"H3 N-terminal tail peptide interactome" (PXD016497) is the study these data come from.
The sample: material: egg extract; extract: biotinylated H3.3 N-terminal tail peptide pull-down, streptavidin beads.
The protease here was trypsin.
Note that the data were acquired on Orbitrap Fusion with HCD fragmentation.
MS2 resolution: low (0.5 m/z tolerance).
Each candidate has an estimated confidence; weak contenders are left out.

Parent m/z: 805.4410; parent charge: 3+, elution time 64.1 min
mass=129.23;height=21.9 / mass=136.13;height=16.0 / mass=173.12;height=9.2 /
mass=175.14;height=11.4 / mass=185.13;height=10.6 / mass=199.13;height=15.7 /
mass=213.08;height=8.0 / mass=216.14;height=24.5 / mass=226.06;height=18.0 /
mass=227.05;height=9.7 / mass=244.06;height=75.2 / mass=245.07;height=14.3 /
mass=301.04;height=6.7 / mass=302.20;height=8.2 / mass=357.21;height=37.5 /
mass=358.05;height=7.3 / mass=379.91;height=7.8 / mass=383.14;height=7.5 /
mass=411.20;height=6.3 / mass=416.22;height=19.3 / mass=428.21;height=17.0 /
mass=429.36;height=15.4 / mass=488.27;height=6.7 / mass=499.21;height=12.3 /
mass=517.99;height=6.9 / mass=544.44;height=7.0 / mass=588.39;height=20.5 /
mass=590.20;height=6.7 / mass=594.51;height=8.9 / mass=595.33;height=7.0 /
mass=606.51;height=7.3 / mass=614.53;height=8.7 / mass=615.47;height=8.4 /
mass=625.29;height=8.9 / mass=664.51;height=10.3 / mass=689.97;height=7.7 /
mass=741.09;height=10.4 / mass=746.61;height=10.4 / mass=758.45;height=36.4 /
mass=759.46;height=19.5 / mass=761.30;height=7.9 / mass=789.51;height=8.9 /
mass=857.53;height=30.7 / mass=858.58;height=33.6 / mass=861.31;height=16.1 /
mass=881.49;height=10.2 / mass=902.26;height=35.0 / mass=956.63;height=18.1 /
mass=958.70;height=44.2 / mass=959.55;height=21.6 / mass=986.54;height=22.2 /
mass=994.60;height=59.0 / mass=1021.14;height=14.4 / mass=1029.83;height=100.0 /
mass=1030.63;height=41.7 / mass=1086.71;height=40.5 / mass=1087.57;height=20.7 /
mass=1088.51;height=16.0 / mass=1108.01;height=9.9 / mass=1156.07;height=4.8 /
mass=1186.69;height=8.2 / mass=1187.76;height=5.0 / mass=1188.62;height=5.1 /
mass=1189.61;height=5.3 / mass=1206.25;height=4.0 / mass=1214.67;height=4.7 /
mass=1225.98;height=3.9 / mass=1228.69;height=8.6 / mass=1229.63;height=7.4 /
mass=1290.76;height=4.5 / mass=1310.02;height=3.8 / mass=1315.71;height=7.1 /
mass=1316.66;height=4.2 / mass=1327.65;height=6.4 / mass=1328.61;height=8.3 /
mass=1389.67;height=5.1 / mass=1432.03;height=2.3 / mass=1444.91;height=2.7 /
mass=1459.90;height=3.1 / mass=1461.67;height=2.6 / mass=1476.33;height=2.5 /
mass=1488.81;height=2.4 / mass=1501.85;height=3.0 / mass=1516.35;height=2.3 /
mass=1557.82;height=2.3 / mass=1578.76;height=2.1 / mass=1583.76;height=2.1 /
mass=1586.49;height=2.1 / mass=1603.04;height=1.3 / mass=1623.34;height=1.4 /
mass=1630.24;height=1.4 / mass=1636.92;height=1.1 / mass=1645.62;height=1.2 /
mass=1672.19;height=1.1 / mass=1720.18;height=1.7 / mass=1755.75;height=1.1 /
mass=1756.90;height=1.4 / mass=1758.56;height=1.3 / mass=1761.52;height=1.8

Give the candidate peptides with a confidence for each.
NEIAALSNTGKEVMVVGIGDKLR (prob. 0.99)

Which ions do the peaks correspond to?
175.14 y1
216.14 a2
226.06 b2-H2O
244.06 b2
357.21 b3
358.05 b3 M+1
379.91 y7²⁺
411.20 b4-NH3
416.22 y3
428.21 b4
499.21 b5
544.44 y10²⁺
588.39 y5
664.51 b13²⁺
758.45 y7
759.46 y7 M+1
857.53 y8
858.58 y16²⁺
902.26 y17²⁺
956.63 y9
958.70 y18²⁺
1029.83 y20²⁺
1186.69 y11
1187.76 y11 M+1
1228.69 b12
1229.63 b12 M+1
1315.71 y12
1316.66 y12 M+1
1327.65 b13
1557.82 b15

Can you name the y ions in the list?
y1, y3, y5, y7, y8, y9, y10, y11, y12, y16, y17, y18 and y20.

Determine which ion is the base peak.
The annotation at m/z 1029.83 is y20²⁺, which stands for the last 20 residues (AALSNTGKEVMVVGIGDKLR), charge 2+.

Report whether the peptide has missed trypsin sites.
2 found, after K11 and K21.